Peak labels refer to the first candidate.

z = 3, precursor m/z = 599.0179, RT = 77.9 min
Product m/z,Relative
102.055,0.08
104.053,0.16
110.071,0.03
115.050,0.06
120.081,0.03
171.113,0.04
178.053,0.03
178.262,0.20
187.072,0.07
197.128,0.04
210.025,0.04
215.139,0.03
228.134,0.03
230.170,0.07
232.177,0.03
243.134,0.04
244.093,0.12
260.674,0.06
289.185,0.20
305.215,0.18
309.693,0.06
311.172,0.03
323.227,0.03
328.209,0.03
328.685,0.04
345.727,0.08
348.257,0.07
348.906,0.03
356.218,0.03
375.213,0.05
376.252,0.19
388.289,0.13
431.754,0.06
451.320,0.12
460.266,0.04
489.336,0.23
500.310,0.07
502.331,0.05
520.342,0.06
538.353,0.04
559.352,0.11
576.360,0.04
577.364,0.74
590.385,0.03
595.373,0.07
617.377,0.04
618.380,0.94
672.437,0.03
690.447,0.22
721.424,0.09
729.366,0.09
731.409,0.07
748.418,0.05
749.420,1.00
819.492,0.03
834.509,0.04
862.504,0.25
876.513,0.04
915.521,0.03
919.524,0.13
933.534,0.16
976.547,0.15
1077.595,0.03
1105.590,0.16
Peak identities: no ion series assigned
Matches: not identified
Observed mass: 1794.032 Da

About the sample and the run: Sample organism: Mus musculus. Protease: trypsin. Spectra from Orbitrap Fusion Lumos, fragmentation method HCD.